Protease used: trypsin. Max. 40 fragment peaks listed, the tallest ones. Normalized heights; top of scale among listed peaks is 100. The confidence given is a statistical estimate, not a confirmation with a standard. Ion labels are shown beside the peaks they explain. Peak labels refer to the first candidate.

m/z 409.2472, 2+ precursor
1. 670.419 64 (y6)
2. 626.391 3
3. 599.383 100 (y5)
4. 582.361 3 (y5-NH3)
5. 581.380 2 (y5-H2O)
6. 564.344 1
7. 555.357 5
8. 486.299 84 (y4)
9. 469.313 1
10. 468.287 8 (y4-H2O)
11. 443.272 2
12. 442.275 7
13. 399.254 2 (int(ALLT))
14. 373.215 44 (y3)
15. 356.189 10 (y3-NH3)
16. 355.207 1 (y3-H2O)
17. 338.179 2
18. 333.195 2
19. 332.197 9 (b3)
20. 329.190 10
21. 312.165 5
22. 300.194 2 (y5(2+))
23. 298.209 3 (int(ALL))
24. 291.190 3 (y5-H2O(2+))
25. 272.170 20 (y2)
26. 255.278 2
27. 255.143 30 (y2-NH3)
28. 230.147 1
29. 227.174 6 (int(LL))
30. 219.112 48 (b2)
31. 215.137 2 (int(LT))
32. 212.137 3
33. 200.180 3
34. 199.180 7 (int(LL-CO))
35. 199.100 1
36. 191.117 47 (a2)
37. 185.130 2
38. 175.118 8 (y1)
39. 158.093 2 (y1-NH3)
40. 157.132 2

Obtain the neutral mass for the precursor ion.
816.480 Da, found by subtracting 1.00728 from the m/z and multiplying the difference by 2.

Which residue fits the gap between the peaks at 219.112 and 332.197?
gap=113.085; residue=leucine or isoleucine (L/I); residue mass=113.084

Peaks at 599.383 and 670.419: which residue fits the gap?
The match is alanine (A): gap 71.036, residue mass 71.037.

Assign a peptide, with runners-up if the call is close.
- FALLTPR: very strong, 99%

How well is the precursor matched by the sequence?
The calculated m/z is 409.2502, so the error is -7.2 ppm.